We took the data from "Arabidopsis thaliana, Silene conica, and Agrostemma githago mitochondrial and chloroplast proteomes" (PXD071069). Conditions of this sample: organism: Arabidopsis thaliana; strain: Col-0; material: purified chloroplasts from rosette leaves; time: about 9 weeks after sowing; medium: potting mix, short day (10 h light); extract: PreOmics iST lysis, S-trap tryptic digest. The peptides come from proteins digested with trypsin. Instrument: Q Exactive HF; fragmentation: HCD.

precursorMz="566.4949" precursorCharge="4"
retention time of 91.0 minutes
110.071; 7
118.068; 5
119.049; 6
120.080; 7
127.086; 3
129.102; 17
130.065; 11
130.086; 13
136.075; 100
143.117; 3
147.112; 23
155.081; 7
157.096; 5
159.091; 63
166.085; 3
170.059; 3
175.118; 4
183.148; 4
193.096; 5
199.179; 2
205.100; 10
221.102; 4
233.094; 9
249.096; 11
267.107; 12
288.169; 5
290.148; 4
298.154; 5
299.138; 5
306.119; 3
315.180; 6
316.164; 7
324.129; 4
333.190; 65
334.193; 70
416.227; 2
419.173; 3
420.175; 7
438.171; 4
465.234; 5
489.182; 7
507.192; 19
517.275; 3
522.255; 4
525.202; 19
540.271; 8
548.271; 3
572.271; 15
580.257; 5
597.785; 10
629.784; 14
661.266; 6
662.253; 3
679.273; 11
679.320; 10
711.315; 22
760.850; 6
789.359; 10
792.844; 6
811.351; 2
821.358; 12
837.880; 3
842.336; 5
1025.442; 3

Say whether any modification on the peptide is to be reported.
Yes: oxidation on M16.

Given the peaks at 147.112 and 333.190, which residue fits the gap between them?
With a residue mass of 186.079, tryptophan (W) matches the gap of 186.078.

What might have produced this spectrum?
EHGNSPGYYDGRYWTM(ox)WK - high

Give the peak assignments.
110.07 [H immonium], 127.09 [internal PG-CO], 129.10 [y1-H2O], 130.09 [y1-NH3], 136.08 [Y immonium], 147.11 [y1], 155.08 [internal PG], 159.09 [W immonium], 249.10 [b2-H2O], 267.11 [b2], 306.12 [b3-H2O], 315.18 [y2-H2O], 316.16 [y2-NH3], 324.13 [b3], 333.19 [y2], 416.23 [y3-CH4SO], 438.17 [b4], 507.19 [b5-H2O], 517.28 [y4-CH4SO], 525.20 [b5], 540.27 [y8-CH4SO^2], 572.27 [y8^2], 580.26 [y13^3], 597.79 [y9-CH4SO^2], 629.78 [y9^2], 661.27 [b7-H2O], 662.25 [b7-NH3], 679.27 [b7], 679.32 [y10-CH4SO^2], 711.32 [y10^2], 760.85 [y11-CH4SO^2], 789.36 [y12-CH4SO^2], 792.84 [y11^2], 821.36 [y12^2], 842.34 [b8]

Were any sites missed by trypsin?
1 altogether: after R12.